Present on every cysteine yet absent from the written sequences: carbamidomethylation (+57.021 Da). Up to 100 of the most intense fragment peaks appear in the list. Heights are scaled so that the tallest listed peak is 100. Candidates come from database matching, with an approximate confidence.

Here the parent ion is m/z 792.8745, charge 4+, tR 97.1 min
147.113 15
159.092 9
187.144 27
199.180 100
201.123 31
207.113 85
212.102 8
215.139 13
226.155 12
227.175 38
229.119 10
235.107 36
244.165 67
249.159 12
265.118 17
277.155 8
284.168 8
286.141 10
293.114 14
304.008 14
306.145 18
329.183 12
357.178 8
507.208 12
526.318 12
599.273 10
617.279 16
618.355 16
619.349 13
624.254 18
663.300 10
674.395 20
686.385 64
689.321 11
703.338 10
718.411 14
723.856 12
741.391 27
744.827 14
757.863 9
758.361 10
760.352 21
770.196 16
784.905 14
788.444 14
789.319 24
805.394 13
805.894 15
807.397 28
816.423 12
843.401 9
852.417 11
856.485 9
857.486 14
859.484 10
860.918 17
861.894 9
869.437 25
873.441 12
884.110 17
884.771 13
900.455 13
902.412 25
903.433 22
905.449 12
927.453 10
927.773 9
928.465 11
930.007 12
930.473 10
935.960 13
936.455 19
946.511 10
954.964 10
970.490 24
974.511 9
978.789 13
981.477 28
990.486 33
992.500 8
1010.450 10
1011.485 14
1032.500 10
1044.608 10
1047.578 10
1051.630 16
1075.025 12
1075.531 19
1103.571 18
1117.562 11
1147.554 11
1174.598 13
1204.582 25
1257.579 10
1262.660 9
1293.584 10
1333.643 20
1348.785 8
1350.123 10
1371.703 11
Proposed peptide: AYAANSHQEQM(+15.99)LAQYIESFTQGSIEAHK
Probability: 90%
Theoretical neutral mass: 3167.4618 Da; Error: +2.2 ppm; Matched intensity: 23%; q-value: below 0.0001; Observed mass: 3167.469 Da
Explained peaks: [(147.113, "y(1)"), (284.168, "y(2)"), (741.391, "y(7)"), (869.437, "y(8)"), (970.490, "y(9)"), (1117.562, "y(10)"), (1204.582, "y(11)"), (1333.643, "y(12)"), (723.856, "y(13)++"), (805.394, "y(14)++"), (978.789, "y(26)+++"), (235.107, "b(2)"), (306.145, "b(3)"), (624.254, "b(11)++"), (861.894, "b(15)++"), (852.417, "y(8)-NH3"), (860.918, "y(15)-NH3++"), (207.113, "a(2)"), (805.894, "y(14)++ 13C")]

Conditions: The material is from Bos taurus. The sample: material: hypothalamic arcuate nucleus. Protease: trypsin. Spectra from Q Exactive HF, fragmentation method HCD.